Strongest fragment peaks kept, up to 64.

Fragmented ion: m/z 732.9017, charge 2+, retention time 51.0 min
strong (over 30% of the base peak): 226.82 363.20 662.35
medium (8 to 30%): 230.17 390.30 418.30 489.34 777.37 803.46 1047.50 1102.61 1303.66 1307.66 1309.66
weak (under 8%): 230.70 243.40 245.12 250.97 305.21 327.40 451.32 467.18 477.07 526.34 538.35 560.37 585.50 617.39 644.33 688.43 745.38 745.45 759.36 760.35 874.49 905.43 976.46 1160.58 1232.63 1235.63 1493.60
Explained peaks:
363.20 → y3
662.35 → y6
777.37 → y7
905.43 → y9
976.46 → y10
1047.50 → y11
418.30 → b1
489.34 → b2
560.37 → b3
617.39 → b4
688.43 → b5
803.46 → b6
874.49 → b7
1102.61 → b9
245.12 → y2-NH3
644.33 → y6-H2O
759.36 → y7-H2O
760.35 → y7-NH3
390.30 → a1
305.21 → tag ion
Peptide: [TMTpro]-LAAGAN[Deamidated]ALDTSR (prob. 0.99)
Mods: a TMTpro tag on the N-terminus and deamidation on N6; Formula: C55[13C]7H106N16[15N]2O22; Theoretical neutral mass: 1463.7905 Da; Share of listed intensity explained: 62%; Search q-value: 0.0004; Stretches of unproven order: L8-D9, T10-R12

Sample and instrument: The protease here was trypsin. Acquisition was done on Orbitrap Fusion Lumos.